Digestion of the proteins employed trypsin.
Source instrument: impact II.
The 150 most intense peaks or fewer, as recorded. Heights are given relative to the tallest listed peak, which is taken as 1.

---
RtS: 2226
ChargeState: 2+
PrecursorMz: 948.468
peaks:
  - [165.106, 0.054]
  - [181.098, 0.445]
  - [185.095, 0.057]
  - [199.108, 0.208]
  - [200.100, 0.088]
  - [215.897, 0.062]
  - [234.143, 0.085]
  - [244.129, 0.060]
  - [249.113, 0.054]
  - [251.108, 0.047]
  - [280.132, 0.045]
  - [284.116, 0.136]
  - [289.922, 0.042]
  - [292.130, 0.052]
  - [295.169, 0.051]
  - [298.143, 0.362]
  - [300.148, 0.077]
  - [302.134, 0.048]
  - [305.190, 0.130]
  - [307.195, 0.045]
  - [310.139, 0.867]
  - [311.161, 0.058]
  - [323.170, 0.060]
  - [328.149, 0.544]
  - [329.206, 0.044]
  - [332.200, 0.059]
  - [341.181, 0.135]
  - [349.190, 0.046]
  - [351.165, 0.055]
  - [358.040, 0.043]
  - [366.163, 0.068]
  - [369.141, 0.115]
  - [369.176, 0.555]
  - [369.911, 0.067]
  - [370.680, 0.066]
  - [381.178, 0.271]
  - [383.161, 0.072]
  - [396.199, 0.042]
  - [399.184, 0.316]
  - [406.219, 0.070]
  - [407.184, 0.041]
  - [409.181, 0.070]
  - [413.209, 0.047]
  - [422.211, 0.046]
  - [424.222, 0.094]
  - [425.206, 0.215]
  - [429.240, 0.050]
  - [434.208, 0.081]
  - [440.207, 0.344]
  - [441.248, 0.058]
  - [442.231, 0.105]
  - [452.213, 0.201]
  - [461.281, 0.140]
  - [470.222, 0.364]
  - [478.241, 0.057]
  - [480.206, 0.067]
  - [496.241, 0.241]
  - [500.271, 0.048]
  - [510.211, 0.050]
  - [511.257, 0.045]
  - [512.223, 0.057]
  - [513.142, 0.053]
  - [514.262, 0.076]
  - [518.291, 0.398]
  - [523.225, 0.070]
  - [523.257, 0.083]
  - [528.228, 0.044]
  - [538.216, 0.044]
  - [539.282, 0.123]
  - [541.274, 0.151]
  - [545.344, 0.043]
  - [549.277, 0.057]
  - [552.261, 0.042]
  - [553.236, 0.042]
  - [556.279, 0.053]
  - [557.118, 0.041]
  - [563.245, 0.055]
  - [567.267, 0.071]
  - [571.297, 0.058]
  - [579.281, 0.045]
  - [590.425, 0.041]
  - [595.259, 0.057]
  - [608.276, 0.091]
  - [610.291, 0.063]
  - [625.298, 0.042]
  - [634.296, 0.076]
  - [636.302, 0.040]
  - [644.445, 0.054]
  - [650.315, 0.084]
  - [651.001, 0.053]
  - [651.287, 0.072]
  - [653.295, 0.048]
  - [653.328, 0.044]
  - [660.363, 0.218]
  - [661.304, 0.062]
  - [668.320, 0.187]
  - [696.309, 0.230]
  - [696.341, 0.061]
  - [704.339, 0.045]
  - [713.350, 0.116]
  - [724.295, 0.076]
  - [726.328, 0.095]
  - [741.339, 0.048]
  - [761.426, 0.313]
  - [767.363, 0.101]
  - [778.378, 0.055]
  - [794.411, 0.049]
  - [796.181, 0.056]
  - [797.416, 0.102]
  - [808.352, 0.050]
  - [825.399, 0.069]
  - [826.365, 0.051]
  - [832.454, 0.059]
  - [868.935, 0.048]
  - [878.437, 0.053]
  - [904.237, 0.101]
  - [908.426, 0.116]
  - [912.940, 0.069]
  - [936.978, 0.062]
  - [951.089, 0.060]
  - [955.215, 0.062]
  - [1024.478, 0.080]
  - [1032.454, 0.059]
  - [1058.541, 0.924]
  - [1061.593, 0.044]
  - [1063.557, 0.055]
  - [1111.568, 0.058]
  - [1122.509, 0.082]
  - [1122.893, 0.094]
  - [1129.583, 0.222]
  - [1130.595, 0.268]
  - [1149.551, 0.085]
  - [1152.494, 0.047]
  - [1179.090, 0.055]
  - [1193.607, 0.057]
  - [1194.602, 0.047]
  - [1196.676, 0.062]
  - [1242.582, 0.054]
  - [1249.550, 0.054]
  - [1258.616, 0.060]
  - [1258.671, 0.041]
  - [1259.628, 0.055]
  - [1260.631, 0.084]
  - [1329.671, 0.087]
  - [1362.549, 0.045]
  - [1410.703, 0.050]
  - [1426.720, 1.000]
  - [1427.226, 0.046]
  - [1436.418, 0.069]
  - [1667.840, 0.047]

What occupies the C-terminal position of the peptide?
Lysine, i.e. K.

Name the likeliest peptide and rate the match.
AAPTEPAEAPEATAAGGVASK 99%

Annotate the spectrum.
y16 1426.720
y12 1058.541
int. PTE-H2O 310.139
int. PAEA 369.176
int. PTE 328.149
y6 518.291
b5 470.222
int. APTE 399.184
y9 761.426
y13 iso1 1130.595
int. PTEPA 496.241
y13 1129.583
y8 660.363
b5-H2O 452.213
y5 461.281
b4 341.181
a6 539.282
a5 442.231
b8 767.363
y15 1329.671
y2 234.143
y14 iso2 1260.631
b6 567.267
y20²⁺ 912.940
int. ATA 244.129
b4-H2O 323.170
y14 1258.616
y10 832.454
y13-H2O 1111.568
b6-H2O 549.277
y17²⁺ 778.378
y14 iso1 1259.628
y13-H2O²⁺ 556.279
int. EAT 302.134
y6-H2O 500.271

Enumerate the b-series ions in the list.
b4, b5, b6 and b8.

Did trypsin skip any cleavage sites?
No.

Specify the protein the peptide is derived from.
Triokinase/FMN cyclase (Tkfc, Q4KLZ6), residues 352 to 372.